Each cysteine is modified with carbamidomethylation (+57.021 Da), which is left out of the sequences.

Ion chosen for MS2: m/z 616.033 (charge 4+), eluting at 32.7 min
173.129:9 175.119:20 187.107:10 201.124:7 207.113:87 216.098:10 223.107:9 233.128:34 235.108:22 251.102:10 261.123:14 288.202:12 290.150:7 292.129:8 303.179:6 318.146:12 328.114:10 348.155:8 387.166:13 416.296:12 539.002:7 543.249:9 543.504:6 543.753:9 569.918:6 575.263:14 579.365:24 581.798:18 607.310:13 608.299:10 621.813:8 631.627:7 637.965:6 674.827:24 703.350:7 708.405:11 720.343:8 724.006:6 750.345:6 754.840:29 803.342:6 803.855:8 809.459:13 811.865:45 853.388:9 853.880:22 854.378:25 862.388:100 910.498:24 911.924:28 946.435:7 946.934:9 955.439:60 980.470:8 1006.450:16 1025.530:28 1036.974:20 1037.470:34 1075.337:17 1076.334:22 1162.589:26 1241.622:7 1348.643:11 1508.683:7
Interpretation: AYGPYSVTNCGEHDTTEYKLR
Confidence: near certain, 99%
PTMs: only the fixed ones
Molecular formula: C106H157N29O37S
Theoretical neutral mass: 2460.1016 Da
Order not fixed by the main ion series: A1-Y2, G11-E12
Ions assigned:
m/z 175.119: y1
m/z 288.202: y2
m/z 416.296: y3
m/z 579.365: y4
m/z 708.405: y5
m/z 809.459: y6
m/z 910.498: y7
m/z 1025.530: y8
m/z 1162.589: y9
m/z 581.798: y9^2+
m/z 1348.643: y11
m/z 674.827: y11^2+
m/z 1508.683: y12
m/z 754.840: y12^2+
m/z 811.865: y13^2+
m/z 862.388: y14^2+
m/z 575.263: y14^3+
m/z 911.924: y15^2+
m/z 955.439: y16^2+
m/z 1036.974: y17^2+
m/z 724.006: y18^3+
m/z 543.249: y18^4+
m/z 235.108: b2
m/z 292.129: b3
m/z 803.342: y13-NH3^2+
m/z 853.388: y14-H2O^2+
m/z 853.880: y14-NH3^2+
m/z 946.435: y16-H2O^2+
m/z 946.934: y16-NH3^2+
m/z 720.343: b7-H2O
m/z 207.113: a2
m/z 173.129: int VT-CO
m/z 187.107: int SV
m/z 201.124: int VT
m/z 216.098: int TN
m/z 223.107: int YS-CO
m/z 233.128: int PY-CO
m/z 251.102: int YS
m/z 261.123: int PY
m/z 318.146: int YGP
m/z 348.155: int PYS
m/z 543.504: y18^4+ iso1
m/z 543.753: y18^4+ iso2
m/z 854.378: y14-NH3^2+ iso1
m/z 1037.470: y17^2+ iso1

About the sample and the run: organism=Homo sapiens. The sample: material: extracellular vesicles from monocyte-derived macrophages. The protease here was trypsin. Method used for fragmentation: HCD.